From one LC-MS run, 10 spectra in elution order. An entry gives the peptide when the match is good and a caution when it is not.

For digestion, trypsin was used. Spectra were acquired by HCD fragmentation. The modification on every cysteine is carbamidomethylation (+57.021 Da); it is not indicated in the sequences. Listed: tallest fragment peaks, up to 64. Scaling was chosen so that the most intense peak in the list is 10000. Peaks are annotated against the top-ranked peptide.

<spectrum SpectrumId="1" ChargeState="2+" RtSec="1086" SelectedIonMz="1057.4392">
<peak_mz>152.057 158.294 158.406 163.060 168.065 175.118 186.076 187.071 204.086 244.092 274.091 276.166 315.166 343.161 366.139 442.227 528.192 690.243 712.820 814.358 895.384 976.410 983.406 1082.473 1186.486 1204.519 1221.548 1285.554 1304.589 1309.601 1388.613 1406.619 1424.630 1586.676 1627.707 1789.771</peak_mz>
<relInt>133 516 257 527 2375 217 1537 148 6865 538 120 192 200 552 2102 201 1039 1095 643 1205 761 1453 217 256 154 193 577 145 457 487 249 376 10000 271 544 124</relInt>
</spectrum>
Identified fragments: oxonium HexNAc-2H2O at 168.065, y1 at 175.118, oxonium HexNAc-H2O at 186.076, b2 at 187.071, oxonium HexNAc at 204.086, b3 at 244.092, y2 at 276.166, a4 at 315.166, b4 at 343.161, oxonium HexHexNAc at 366.139, b5 at 442.227, oxonium Hex2HexNAc at 528.192, Y1++ at 712.820, Y2++ at 814.358, Y3++ at 895.384, Y4++ at 976.410, Y0 at 1221.548, Y1 at 1424.630, Y2 at 1627.707, Y3 at 1789.771
Possible peptides:
1) DAGVVCTN[Glycan:HexNAc2Hex3]ETR: 90%
Molecular formula: C81H136N18O45S | Monoisotopic mass: 2112.8628 Da | Precursor mass error: +0.5 ppm | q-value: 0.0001 | Order taken from the database: D1-A2, C6-E9

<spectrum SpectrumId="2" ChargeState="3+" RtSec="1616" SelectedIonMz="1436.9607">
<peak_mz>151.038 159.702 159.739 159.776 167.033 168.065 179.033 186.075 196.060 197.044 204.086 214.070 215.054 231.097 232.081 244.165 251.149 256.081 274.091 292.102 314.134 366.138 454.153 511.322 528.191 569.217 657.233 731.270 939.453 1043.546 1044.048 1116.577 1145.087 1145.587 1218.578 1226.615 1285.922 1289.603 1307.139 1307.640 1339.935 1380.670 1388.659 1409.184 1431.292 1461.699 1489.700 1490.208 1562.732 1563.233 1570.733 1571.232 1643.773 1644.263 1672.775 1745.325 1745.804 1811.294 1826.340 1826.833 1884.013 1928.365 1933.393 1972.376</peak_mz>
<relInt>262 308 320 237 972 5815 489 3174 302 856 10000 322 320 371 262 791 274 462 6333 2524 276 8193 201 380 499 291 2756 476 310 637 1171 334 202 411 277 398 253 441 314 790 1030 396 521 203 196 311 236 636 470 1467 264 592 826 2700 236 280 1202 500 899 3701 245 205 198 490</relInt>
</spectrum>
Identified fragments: nothing assigned
Possible peptides: no confident match

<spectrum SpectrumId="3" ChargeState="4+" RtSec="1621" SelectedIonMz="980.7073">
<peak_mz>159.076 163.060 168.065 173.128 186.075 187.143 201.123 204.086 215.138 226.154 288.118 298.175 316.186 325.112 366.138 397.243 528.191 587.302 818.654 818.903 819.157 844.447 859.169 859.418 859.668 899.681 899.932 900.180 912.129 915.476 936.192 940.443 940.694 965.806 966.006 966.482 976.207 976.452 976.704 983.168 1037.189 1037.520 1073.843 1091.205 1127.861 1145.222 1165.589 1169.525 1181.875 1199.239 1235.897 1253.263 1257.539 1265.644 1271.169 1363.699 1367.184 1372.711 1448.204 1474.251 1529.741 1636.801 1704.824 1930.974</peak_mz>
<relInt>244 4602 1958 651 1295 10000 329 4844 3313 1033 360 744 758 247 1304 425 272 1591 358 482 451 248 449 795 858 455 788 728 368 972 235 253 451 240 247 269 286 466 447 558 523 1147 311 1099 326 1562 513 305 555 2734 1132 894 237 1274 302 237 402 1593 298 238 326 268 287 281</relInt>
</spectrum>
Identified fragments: nothing assigned
Possible peptides: unidentified

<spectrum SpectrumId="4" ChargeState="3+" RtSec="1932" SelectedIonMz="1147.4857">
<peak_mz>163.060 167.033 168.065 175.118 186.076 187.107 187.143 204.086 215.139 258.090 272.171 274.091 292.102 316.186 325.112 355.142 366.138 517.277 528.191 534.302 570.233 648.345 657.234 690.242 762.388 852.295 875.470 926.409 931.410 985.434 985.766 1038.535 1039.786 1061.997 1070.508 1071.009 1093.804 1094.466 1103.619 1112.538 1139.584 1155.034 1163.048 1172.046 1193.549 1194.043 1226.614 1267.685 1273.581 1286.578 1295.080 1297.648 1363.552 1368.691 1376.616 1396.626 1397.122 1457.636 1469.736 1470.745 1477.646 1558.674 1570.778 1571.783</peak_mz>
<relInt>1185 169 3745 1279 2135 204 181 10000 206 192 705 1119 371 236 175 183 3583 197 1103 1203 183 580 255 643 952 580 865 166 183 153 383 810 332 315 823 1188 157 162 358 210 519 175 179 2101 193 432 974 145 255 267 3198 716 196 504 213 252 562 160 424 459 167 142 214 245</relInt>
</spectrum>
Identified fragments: oxonium HexNAc-2H2O at 168.065, y1 at 175.118, oxonium HexNAc-H2O at 186.076, oxonium HexNAc at 204.086, internal-PC at 258.090, internal-PPC at 355.142, oxonium HexHexNAc at 366.138, y4-NH3 at 517.277, oxonium Hex2HexNAc at 528.191, y4 at 534.302, internal-PPCTN at 570.233, y5 at 648.345, y6 at 762.388, y7 at 875.470, Y2+++ at 931.410, Y3+++ at 985.434, Y3+++ iso1 at 985.766, y8 at 1038.535, y19-NH3++ at 1061.997, y19++ at 1070.508, y19++ iso1 at 1071.009, y9 at 1139.584, Y0++ at 1193.549, Y0++ iso1 at 1194.043, y10 at 1226.614, Y1++ at 1295.080, y11 at 1297.648, y12 at 1368.691, Y2++ at 1396.626, Y2++ iso1 at 1397.122, y13 at 1469.736, y13 iso1 at 1470.745, Y3++ at 1477.646, Y4++ at 1558.674, y14 at 1570.778, y14 iso1 at 1571.783
Possible peptides:
1) MDPPCTNTTAASTYLNNPYVR plus an N-glycan near 1054 Da; its composition is open: 90%

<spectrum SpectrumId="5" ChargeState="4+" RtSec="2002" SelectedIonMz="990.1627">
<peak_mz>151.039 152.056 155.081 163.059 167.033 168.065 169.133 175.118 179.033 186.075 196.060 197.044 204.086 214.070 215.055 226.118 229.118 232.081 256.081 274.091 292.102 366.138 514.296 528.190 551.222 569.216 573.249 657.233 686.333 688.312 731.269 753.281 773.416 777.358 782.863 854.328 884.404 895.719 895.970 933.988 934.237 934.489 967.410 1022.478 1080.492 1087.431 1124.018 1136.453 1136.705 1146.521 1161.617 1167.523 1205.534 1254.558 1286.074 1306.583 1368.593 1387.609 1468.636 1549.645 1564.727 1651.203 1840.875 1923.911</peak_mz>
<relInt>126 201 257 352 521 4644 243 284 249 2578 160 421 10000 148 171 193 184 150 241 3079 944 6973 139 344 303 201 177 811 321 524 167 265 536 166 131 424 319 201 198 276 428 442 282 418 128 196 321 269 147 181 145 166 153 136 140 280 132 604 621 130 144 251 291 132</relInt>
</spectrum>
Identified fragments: oxonium HexNAc-2H2O at 168.065, y1 at 175.118, oxonium HexNAc-H2O at 186.075, oxonium HexNAc at 204.086, oxonium NeuAc-H2O at 274.091, oxonium NeuAc at 292.102, oxonium HexHexNAc at 366.138, oxonium Hex2HexNAc at 528.190, y4 at 551.222, oxonium HexHexNAcNeuAc at 657.233, y6 at 753.281, y14++ at 782.863, y7 at 854.328, y8 at 967.410, Y1++ at 1022.478, y9 at 1080.492, Y2++ at 1124.018, y10 at 1167.523, y11 at 1254.558, Y4++ at 1286.074, y12 at 1368.593, y14 at 1564.727, Y0 at 1840.875
Possible peptides:
1) YLPVN[Glycan:HexNAc5Hex5NeuAc1]SSLLTSDCSER: 90%
Molecular formula: C158H257N27O87S | Monoisotopic mass: 3956.6237 Da | Precursor mass error: -0.5 ppm | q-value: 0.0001 | Order taken from the database: Y1-L2, P3-V4, S11-D12, C13-E15

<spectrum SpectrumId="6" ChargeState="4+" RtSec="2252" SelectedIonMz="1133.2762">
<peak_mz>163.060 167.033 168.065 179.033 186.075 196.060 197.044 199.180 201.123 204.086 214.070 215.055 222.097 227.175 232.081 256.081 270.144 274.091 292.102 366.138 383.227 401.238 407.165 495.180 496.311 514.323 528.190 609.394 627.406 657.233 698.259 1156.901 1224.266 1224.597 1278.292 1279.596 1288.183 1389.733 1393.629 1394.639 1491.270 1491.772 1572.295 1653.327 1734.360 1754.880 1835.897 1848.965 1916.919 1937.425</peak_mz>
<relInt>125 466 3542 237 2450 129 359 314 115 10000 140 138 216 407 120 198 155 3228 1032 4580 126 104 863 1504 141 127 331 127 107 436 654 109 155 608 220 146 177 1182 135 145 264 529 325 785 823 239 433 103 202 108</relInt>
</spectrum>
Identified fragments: nothing assigned
Possible peptides: no reliable match

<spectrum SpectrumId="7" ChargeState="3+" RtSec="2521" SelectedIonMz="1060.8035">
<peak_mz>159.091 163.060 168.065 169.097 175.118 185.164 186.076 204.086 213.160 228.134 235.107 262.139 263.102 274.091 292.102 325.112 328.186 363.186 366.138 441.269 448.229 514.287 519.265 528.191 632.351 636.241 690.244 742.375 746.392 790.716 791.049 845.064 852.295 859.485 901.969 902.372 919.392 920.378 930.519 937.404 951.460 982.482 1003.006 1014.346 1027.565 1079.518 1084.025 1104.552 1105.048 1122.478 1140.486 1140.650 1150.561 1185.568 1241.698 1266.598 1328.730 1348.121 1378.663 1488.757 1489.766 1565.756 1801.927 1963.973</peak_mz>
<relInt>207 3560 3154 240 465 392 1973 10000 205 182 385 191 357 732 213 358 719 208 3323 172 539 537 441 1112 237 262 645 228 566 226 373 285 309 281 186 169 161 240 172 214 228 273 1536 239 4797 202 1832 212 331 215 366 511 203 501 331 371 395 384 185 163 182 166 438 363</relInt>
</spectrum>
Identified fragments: imm W at 159.091, oxonium HexNAc-2H2O at 168.065, internal-PA at 169.097, y1 at 175.118, oxonium HexNAc-H2O at 186.076, oxonium HexNAc at 204.086, internal-LN at 228.134, a2 at 235.107, b2 at 263.102, oxonium HexHexNAc at 366.138, y3 at 448.229, y9++ at 514.287, y4 at 519.265, oxonium Hex2HexNAc at 528.191, y5 at 632.351, b5 at 636.241, y6 at 746.392, Y2+++ at 790.716, Y2+++ iso1 at 791.049, b8-H2O at 919.392, b8-NH3 at 920.378, y8 at 930.519, b8 at 937.404, Y0++ at 982.482, y9 at 1027.565, Y1++ at 1084.025, y10 at 1140.650, Y2++ at 1185.568, y11 at 1241.698, Y3++ at 1266.598, y12 at 1328.730, y13 at 1488.757, y13 iso1 at 1489.766, Y0 at 1963.973
Possible peptides:
1) DFVNCSTLPALNLASWR, glycosylated (about 1216 Da of glycan, composition uncertain): 90%

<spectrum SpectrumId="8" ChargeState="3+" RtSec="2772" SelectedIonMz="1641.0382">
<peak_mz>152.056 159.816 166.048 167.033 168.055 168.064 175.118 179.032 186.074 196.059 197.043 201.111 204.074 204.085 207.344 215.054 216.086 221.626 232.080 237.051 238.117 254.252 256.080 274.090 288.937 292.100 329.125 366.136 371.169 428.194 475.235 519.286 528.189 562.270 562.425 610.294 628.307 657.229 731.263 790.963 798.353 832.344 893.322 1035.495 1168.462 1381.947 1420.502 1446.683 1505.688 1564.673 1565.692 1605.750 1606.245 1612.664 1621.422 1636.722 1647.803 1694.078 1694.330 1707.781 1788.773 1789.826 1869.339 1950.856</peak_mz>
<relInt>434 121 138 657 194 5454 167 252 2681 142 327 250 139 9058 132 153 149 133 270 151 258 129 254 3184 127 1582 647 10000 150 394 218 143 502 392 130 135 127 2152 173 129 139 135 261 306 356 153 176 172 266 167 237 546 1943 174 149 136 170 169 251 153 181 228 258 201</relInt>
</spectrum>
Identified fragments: oxonium HexNAc-2H2O at 168.064, y1 at 175.118, oxonium HexNAc-H2O at 186.074, oxonium HexNAc at 204.085, oxonium NeuAc-H2O at 274.090, oxonium NeuAc at 292.100, internal-PAC at 329.125, oxonium HexHexNAc at 366.136, internal-PWS at 371.169, internal-PACV at 428.194, y4 at 475.235, oxonium Hex2HexNAc at 528.189, y5 at 562.270, b6-H2O at 610.294, b6 at 628.307, oxonium HexHexNAcNeuAc at 657.229, y9 at 1035.495, Y1++ at 1605.750, Y1++ iso1 at 1606.245, Y4++ at 1869.339
Possible peptides:
1) SIPACVPWSPYLFQPN[Glycan:HexNAc4Hex5NeuAc1]DTCIVSGWGR: 90%
Molecular formula: C210H318N40O91S2 | Monoisotopic mass: 4920.0927 Da | Precursor mass error: +0.0 ppm | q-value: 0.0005 | Order taken from the database: S1-V6, P7-D17, T18-V21, G23-G25

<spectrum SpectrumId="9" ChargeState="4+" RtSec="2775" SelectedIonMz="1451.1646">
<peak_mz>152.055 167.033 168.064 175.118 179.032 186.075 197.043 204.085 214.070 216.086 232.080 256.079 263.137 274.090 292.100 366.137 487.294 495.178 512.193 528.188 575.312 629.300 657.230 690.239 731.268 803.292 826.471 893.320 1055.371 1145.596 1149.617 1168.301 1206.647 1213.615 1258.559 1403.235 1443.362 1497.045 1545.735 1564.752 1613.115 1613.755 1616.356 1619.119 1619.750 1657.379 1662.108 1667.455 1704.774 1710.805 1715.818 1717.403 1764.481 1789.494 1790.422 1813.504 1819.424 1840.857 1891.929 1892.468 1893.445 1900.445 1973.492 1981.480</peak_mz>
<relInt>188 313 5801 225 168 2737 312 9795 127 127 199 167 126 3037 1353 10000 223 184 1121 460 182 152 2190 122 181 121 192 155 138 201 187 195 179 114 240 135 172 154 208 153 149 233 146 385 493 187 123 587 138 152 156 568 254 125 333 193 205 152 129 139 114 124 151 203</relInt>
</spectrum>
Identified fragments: nothing assigned
Possible peptides: unassigned

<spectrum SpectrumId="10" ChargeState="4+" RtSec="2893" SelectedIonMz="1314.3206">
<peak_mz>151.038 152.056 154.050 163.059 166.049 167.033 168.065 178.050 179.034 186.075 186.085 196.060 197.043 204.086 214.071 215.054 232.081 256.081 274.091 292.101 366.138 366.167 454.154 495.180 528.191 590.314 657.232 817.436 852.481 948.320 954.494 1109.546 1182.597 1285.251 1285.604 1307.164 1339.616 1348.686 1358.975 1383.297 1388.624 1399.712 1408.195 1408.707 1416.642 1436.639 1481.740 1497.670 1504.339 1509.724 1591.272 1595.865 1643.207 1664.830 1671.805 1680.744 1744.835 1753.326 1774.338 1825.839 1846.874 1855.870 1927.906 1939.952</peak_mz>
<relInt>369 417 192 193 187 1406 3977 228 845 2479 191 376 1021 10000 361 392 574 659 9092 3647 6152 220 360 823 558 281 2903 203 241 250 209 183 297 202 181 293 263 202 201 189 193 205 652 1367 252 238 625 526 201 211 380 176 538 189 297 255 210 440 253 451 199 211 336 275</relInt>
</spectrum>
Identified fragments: nothing assigned
Possible peptides: unassigned